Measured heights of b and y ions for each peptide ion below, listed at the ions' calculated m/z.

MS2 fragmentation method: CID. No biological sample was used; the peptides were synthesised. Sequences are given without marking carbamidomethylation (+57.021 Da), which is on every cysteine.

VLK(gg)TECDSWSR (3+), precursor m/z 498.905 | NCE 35
175.119,10 = y1
213.160,130 = b2
262.151,50 = y2
325.648,20 = y5(2+)
343.198,20 = b5(2+)
405.664,110 = y6(2+)
423.213,40 = b6(2+)
448.230,120 = y3
455.298,100 = b3
470.185,30 = y7(2+)
480.726,120 = b7(2+)
520.709,70 = y8(2+)
524.242,50 = b8(2+)
535.262,120 = y4
556.345,20 = b4
617.282,10 = b9(2+)
641.778,999 = y9(2+)
650.289,120 = y5
660.798,10 = b10(2+)
685.388,40 = b5
698.320,110 = y10(2+)
810.320,50 = y6

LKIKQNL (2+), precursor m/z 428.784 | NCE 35
132.102,20 = y1
242.186,110 = b2
246.145,60 = y2
308.195,10 = y5(2+)
355.270,669 = b3
363.237,170 = b6(2+)
372.242,999 = y6(2+)
374.203,90 = y3
483.365,140 = b4
502.298,270 = y4
611.424,70 = b5
615.382,719 = y5
725.467,40 = b6
743.477,60 = y6

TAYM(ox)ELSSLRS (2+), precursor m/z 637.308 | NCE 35
262.151,80 = y2
336.155,30 = b3
375.235,70 = y3
462.267,190 = y4
469.734,40 = y8(2+)
483.191,60 = b4
549.299,240 = y5
551.266,410 = y9(2+)
584.787,999 = b10(2+)
586.784,30 = y10(2+)
612.233,70 = b5
662.383,90 = y6
725.317,110 = b6
791.426,100 = y7
812.349,70 = b7
899.382,20 = b8
938.461,70 = y8
1012.466,60 = b9
1101.525,60 = y9

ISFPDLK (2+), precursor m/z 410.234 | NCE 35
147.113,10 = y1
201.123,370 = b2
260.197,400 = y2
310.176,70 = y5(2+)
348.192,40 = b3
472.277,250 = y4
560.271,340 = b5
619.345,999 = y5
706.377,400 = y6

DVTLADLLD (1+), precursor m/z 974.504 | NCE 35
500.271,20 = b5
615.298,50 = b6
659.361,50 = y6
728.383,430 = b7
760.409,50 = y7
841.467,999 = b8
859.477,20 = y8